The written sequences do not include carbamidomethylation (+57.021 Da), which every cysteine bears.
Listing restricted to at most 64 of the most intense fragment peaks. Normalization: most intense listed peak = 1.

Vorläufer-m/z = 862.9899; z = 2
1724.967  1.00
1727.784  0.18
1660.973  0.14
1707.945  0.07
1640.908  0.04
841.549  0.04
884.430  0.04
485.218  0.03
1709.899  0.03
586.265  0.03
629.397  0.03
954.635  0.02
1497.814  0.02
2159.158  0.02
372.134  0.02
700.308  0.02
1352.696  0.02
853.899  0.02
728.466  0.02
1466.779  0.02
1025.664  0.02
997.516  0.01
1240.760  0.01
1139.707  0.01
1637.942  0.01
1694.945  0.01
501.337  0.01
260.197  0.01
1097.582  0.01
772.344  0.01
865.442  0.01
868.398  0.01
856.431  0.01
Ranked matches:
1. SHM[Oxidation]LTNAILVQQIIK	99%
Modifications: oxidation on M3 | Calculated mass: 1723.9655 Da | Mass error: -0.1 ppm | Intensity explained: 69% | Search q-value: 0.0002 | Species: Mus musculus | Order not fixed by the main ion series: H2-M3, I14-K15
Matched peaks: 260.197 [y2], 372.134 [b3], 485.218 [b4], 501.337 [y4], 586.265 [b5], 629.397 [y5], 700.308 [b6], 728.466 [y6], 841.549 [y7], 856.431 [a8], 884.430 [b8], 954.635 [y8], 997.516 [b9], 1025.664 [y9], 1139.707 [y10], 1240.760 [y11], 1352.696 [b12], 1637.942 [y14], 1724.967 [prec]

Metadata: Species of origin: Mus musculus. Proximity-biotinylated lysates (1 mg) digested with LysC/trypsin; biotinylated peptides enriched with anti-biotin antibody beads; C18 Stage tips; nanoElute C18 90 min gradient; timsTOF Pro positive mode PASEF. The sample: treatment: proximity-dependent biotinylation of Lima1 interactors; extract: anti-biotin antibody enrichment of biotinylated peptides. Digest: trypsin. Acquisition instrument: timsTOF Pro. Fragments with a clear isotope pattern were recalculated as singly charged ions.